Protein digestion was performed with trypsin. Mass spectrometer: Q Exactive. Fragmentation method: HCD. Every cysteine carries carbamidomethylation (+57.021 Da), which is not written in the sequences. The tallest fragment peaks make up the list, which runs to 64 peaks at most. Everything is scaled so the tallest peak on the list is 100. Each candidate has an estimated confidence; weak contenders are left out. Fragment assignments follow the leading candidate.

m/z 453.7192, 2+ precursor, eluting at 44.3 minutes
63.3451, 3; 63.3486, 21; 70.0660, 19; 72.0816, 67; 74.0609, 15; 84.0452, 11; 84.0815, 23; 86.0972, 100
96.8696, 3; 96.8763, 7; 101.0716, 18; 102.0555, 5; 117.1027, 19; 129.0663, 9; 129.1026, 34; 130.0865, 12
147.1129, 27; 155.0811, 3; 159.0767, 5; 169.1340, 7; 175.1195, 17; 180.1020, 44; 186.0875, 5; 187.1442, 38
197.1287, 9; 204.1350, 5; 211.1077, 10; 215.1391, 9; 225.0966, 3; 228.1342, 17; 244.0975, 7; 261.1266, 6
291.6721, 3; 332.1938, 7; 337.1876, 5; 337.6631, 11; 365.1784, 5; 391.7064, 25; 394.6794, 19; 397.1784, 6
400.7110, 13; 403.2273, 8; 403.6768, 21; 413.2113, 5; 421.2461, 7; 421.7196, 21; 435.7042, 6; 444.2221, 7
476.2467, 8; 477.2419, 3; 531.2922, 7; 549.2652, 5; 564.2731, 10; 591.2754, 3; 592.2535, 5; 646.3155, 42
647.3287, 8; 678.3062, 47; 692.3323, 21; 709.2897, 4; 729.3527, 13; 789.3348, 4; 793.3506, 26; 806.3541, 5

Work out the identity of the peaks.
[(147.11, "y1"), (332.19, "y3"), (403.23, "y4"), (531.29, "y5"), (646.32, "y6"), (793.35, "y7"), (397.18, "y7(2+)"), (261.13, "b2"), (129.10, "y1-18"), (130.09, "y1-17"), (729.35, "y7-64"), (365.18, "y7-64(2+)"), (197.13, "b2-64"), (421.72, "precursor-64(2+)"), (84.05, "immonium Q-17"), (84.08, "immonium K-17"), (86.10, "immonium L/I"), (101.07, "immonium Q")]

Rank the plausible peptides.
* IM(+15.99)DQAGQK - 0.90

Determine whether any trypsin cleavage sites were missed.
Missed sites: 0.

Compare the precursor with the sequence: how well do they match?
We calculate m/z 453.7211, so the error is -4.2 ppm.